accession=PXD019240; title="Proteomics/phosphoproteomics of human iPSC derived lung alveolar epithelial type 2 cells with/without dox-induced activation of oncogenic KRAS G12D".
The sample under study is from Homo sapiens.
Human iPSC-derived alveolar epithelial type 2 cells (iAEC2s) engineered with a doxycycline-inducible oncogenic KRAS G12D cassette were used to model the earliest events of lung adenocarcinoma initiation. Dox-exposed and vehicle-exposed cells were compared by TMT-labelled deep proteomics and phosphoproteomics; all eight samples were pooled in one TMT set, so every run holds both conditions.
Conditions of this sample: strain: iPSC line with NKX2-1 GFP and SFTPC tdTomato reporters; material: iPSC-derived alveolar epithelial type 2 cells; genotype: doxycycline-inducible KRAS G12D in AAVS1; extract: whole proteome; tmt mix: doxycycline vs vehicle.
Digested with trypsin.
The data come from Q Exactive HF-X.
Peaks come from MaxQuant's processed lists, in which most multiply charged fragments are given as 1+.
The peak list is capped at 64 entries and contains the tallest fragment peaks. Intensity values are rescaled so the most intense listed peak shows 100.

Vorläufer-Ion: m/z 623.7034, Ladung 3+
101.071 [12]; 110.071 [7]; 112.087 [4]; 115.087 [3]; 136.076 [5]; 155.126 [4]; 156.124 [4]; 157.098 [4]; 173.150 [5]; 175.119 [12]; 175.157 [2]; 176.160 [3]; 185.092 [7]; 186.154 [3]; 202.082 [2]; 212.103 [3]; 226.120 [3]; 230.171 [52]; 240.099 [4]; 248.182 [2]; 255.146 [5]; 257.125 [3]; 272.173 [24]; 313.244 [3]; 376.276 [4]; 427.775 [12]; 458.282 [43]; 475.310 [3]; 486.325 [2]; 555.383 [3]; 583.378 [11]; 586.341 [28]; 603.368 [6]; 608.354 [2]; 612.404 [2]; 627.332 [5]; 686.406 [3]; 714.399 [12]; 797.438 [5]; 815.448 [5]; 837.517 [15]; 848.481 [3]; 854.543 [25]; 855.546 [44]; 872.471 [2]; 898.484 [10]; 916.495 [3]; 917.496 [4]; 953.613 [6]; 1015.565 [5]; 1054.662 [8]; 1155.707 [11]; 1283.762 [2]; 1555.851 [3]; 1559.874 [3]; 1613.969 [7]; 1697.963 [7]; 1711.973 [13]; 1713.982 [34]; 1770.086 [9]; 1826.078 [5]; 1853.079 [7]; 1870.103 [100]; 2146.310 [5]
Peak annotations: 175.119: y(1), 272.173: y(2), 854.543: y(5), 427.775: y(5)++, 953.613: y(6), 1054.662: y(7), 1155.707: y(8), 1283.762: y(9), 458.282: b(1), 586.341: b(2), 714.399: b(3), 815.448: b(4), 916.495: b(5), 1015.565: b(6), 255.146: y(2)-NH3, 612.404: y(3)-NH3, 837.517: y(5)-NH3, 797.438: b(4)-H2O, 898.484: b(5)-H2O, 686.406: a(3), 583.378: int PQK(tmt), 101.071: imm. Q, 112.087: imm. R-NH3, 230.171: tag ion
Peptide: (tmt)-K(succ)QQTTVPQK(tmt)PR
Estimated probability: 90%
Other possibilities: none in contention
Theoretical neutral mass: 1868.0885 Da; Explained intensity: 48%; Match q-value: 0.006; Source protein: Polymerase delta-interacting protein 3 (POLDIP3, Q9BY77); Position in protein: 102-112; Species: Homo sapiens; Observed mass: 1868.088 Da